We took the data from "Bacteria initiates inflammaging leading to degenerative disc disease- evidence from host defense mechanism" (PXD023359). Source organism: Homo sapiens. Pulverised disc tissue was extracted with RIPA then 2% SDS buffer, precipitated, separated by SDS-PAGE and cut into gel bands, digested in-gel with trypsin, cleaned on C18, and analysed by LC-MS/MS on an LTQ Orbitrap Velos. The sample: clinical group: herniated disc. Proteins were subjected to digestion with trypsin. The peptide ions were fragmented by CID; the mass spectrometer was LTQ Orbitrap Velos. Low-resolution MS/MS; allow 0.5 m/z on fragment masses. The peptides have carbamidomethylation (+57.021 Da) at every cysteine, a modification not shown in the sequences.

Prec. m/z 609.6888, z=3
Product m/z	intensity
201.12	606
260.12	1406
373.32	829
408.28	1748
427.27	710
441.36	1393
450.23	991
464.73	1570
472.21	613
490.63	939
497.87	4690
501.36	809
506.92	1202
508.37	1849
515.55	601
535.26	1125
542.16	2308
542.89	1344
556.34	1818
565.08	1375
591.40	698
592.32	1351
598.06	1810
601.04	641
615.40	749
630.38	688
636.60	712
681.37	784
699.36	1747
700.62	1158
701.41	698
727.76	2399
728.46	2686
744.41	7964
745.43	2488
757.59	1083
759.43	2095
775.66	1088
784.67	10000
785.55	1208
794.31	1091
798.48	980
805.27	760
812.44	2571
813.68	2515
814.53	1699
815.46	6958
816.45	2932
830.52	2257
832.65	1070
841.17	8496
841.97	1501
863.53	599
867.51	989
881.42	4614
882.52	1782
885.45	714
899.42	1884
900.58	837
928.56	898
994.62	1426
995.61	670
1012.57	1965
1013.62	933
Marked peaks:
- 260.12: y2
- 373.32: y3
- 501.36: y4
- 615.40: y5
- 744.41: y6
- 815.46: y7
- 408.28: y7^2
- 928.56: y8
- 464.73: y8^2
- 508.37: y9^2
- 565.08: y10^2
- 636.60: y11^2
- 757.59: y13^2
- 201.12: b2
- 427.27: b4
- 556.34: b5
- 699.36: b6
- 812.44: b7
- 899.42: b8
- 450.23: b8^2
- 1012.57: b9
- 506.92: b9^2
- 784.67: b14^2
- 841.17: b15^2
- 681.37: b6-H2O
- 441.36: b8-H2O^2
- 497.87: b9-H2O^2
- 745.43: y6+i
- 816.45: y7+i
- 900.58: b8+i
- 1013.62: b9+i
Shortlist:
* LSLLEE[+14.0157]LSLAENQLLK - 80%
* LSLLE[+14.0157]ELSLAENQLLK - 5%
The fragments leave the site open.
Precursor neutral mass: 1826.045 Da